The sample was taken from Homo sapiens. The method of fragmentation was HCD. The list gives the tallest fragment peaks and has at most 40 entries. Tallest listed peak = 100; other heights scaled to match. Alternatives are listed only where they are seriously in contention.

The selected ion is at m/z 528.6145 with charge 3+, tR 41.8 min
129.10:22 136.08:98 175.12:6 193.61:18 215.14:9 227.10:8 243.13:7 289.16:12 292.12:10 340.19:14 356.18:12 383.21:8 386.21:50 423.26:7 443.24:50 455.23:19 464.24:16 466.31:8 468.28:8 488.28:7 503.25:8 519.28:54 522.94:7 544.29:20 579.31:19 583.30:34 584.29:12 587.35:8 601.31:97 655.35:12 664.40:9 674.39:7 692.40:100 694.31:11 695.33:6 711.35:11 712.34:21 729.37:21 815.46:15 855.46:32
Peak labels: 175.12 y1 +R, 289.16 y3 +GG, 386.21 y4 +P, 193.61 y4++, 443.24 y5 +G, 544.29 y6 +T, 601.31 y7 +G, 729.37 y8 +Q, 579.31 b5, 692.40 b6 +L, 855.46 b7 +Y, 583.30 y7-H2O, 711.35 y8-H2O, 712.34 y8-NH3, 356.18 y8-H2O++, 674.39 b6-H2O, 664.40 a6, 215.14 int(EL-CO), 227.10 int(PE), 243.13 int(EL), 340.19 int(PEL), 468.28 int(IKPE), 503.25 int(PELY), 136.08 imm Y
Possible peptides:
1. [Gln->pyro-Glu]-QIKPELYQGTGPGGR, almost certain
Elemental formula: C70H110N20O22 | Species: Homo sapiens | Measured neutral mass: 1582.822 Da